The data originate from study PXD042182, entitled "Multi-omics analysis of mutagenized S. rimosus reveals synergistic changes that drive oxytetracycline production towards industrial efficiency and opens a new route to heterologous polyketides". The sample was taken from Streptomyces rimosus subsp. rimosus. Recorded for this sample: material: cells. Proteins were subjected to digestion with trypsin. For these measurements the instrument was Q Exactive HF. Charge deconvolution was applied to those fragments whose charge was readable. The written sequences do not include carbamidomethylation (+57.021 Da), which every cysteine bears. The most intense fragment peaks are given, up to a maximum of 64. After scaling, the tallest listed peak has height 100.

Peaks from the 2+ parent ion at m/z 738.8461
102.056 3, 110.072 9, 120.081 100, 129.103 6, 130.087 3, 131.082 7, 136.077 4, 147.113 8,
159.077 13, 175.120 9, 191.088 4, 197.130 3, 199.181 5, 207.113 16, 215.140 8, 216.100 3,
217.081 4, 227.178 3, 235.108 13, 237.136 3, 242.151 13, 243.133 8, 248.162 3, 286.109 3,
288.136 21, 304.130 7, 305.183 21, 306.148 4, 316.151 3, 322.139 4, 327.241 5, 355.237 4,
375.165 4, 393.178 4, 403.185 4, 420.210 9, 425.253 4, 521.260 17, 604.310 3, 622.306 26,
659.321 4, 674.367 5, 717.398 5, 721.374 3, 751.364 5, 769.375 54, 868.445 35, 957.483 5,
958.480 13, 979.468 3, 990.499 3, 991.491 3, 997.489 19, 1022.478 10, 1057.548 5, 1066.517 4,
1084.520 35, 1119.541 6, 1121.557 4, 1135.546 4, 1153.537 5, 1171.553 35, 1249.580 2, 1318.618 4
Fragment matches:
| m/z | ion |
|---|---|
| 147.113 | y1 +K |
| 248.162 | y2 +T |
| 305.183 | y3 +G |
| 420.210 | y4 +D |
| 521.260 | y5 +T |
| 622.306 | y6 +T |
| 769.375 | y7 +F |
| 868.445 | y8 +V |
| 997.489 | y9 +E |
| 1084.520 | y10 +S |
| 1171.553 | y11 +S |
| 1318.618 | y12 +F |
| 159.077 | b2 +AS |
| 306.148 | b3 +F |
| 393.178 | b4 +S |
| 129.103 | y1-H2O |
| 130.087 | y1-NH3 |
| 403.185 | y4-NH3 |
| 751.364 | y7-H2O |
| 979.468 | y9-H2O |
| 1066.517 | y10-H2O |
| 1153.537 | y11-H2O |
| 288.136 | b3-H2O |
| 375.165 | b4-H2O |
| 131.082 | a2 |
| 207.113 | internal-SF-CO |
| 217.081 | internal-SE |
| 235.108 | internal-SF |
| 304.130 | internal-SFS-H2O |
| 316.151 | internal-SEV |
| 322.139 | internal-SFS |
| 102.056 | imm E |
| 120.081 | imm F |
Interpretation: ASFSSEVFTTDGTK
Reliability: 99%
Also possible: n/a
Precursor mass error: -0.2 ppm
Matched intensity: 76%
Backbone bonds with an ion: 12 of 13
Species: Streptomyces rimosus
Residues the ladder does not order: A1-S2